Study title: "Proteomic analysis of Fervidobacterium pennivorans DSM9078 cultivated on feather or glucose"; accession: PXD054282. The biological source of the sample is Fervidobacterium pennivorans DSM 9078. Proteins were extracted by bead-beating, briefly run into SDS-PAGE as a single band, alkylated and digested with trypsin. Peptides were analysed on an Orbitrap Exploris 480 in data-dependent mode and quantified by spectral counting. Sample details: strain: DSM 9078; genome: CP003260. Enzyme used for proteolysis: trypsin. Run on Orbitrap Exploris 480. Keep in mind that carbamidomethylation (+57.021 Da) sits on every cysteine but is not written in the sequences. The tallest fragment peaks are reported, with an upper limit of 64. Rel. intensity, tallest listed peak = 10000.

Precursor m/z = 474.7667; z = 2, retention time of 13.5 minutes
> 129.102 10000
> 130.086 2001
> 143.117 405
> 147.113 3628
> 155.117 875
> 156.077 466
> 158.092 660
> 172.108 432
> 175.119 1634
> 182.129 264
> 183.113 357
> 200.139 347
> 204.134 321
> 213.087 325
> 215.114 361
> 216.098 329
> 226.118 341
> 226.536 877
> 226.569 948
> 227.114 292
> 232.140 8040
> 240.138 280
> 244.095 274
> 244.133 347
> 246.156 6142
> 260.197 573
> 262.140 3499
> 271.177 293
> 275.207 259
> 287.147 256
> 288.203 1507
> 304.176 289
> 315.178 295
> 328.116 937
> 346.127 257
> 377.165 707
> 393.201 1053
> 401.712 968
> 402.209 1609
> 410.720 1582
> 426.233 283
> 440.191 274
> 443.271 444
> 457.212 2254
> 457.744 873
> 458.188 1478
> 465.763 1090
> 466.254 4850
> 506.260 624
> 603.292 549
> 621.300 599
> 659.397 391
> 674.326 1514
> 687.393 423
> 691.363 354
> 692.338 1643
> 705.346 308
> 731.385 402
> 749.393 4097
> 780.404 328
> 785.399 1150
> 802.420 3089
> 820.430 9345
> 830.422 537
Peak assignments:
m/z 147.113: y1 +K
m/z 262.140: y2 +D
m/z 506.260: y4 +PF
m/z 749.393: y6 +SR
m/z 820.430: y7 +A
m/z 410.720: y7^2
m/z 200.139: b2 +KA
m/z 443.271: b4 +SR
m/z 687.393: b6 +PF
m/z 802.420: b7 +D
m/z 401.712: b7^2
m/z 129.102: y1-H2O
m/z 130.086: y1-NH3
m/z 731.385: y6-H2O
m/z 402.209: y7-NH3^2
m/z 182.129: b2-H2O
m/z 183.113: b2-NH3
m/z 785.399: b7-NH3
m/z 393.201: b7-NH3^2
m/z 659.397: a6
m/z 465.763: precursor-H2O^2
m/z 466.254: precursor-NH3^2
m/z 315.178: int ASR
Proposed peptide: KASRPFDK - 99%
PTMs: none
Chemical formula: C42H69N13O12
Calculated monoisotopic mass: 947.5189 Da
Precursor error: -0.0 ppm
Explained intensity: 57%
Bonds covered: 5 of 7
Source protein: 3-oxoacyl-[acyl-carrier-protein] synthase 2 (Ferpe_0891, H9UBW0)
Protein positions: 216-223
Organism: Fervidobacterium pennivorans
Precursor neutral mass: 947.519 Da
Residues the ladder does not order: S3-R4, P5-F6